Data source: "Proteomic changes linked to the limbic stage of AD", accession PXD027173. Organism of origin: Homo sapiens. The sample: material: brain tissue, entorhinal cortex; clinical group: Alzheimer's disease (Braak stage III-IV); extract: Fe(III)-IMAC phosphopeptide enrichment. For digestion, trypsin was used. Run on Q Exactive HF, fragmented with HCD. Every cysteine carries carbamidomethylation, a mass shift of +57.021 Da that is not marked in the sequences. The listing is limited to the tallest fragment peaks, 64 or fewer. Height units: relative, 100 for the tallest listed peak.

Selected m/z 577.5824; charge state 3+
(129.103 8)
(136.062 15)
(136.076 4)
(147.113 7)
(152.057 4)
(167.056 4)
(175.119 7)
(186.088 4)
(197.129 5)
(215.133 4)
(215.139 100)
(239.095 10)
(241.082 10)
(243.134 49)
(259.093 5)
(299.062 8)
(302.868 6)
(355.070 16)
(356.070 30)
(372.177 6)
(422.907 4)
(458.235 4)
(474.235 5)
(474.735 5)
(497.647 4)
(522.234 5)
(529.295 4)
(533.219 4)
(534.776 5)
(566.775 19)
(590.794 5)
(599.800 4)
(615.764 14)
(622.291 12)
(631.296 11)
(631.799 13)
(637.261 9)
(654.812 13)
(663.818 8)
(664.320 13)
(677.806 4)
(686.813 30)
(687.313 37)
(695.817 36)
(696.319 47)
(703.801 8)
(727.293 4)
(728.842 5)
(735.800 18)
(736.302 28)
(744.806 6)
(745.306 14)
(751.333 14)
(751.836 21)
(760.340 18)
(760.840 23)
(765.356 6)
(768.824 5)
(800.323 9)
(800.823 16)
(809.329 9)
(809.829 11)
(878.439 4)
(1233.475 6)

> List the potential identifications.
LEEEGQS[Phospho]LKDEM[Oxidation]AR - 0.99

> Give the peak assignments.
  175.119 y1
  522.234 y4
  637.261 y5
  765.356 y6
  878.439 y7
  615.764 y10^2+
  744.806 y12^2+
  809.329 y13^2+
  243.134 b2
  372.177 b3
  458.235 y4-CH4SO
  474.235 y8-H3PO4^2+
  566.775 y10-H3PO4^2+
  631.296 y11-H3PO4^2+
  695.817 y12-H3PO4^2+
  735.800 y12-H2O^2+
  760.340 y13-H3PO4^2+
  800.323 y13-H2O^2+
  215.139 a2
  186.088 int GQ
  241.082 int EE-H2O
  259.093 int EE
  474.735 y8-H3PO4^2+ 13C
  631.799 y11-H3PO4^2+ 13C
  696.319 y12-H3PO4^2+ 13C
  736.302 y12-H2O^2+ 13C
  760.840 y13-H3PO4^2+ 13C
  800.823 y13-H2O^2+ 13C
  809.829 y13^2+ 13C

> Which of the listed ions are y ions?
y1, y4, y5, y6, y7, y10, y12 and y13.

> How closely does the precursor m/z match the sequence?
Calculation gives m/z 577.5816, hence an error of +1.4 ppm.

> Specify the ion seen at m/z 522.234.
mz=522.234; ion=y4; description=the last 4 residues (EMAR), charge 1+